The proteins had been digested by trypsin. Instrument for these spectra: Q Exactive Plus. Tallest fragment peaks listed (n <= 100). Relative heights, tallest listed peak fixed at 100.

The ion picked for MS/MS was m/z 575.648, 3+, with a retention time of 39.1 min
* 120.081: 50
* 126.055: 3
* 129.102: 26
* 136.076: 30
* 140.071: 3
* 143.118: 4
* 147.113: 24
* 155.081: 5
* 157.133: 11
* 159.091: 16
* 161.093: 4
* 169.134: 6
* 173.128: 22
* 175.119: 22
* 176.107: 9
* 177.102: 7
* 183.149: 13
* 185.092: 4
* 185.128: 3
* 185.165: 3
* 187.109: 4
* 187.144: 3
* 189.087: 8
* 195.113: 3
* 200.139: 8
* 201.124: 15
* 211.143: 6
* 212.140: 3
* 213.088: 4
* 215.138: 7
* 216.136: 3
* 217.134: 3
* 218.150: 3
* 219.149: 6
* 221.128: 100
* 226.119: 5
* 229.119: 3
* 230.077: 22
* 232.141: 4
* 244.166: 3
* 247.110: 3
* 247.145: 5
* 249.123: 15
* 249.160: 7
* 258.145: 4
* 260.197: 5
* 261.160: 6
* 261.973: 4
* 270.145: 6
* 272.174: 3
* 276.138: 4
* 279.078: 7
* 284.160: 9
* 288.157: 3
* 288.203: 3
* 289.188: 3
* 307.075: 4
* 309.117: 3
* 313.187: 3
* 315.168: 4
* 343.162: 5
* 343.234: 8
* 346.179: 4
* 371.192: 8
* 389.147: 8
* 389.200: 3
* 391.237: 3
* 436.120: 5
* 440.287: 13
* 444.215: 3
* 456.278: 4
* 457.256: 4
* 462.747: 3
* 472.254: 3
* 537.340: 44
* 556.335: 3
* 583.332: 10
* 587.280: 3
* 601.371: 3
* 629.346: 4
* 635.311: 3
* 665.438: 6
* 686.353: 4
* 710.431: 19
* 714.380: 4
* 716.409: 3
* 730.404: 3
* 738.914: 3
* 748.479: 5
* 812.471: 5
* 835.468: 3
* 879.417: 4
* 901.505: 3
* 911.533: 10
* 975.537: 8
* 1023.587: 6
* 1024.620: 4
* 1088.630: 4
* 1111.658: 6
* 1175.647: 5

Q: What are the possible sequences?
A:
1. TFTSLSLYM(+15.99)KPPPVK, confident

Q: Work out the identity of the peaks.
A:
120.081: immonium F
129.102: y1-H2O
136.076: immonium Y
147.113: y1
221.128: a2
249.123: b2
270.145: internal SLS-H2O
288.157: internal SLS
343.234: y3
389.200: internal TSLS
391.237: internal PPPV
440.287: y4
537.340: y5
665.438: y6
730.404: y13-NH3++
738.914: y13++
812.471: y7
911.533: y8-CH4SO
975.537: y8
1024.620: y9-CH4SO
1088.630: y9
1111.658: y10-CH4SO
1175.647: y10

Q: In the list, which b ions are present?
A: b2.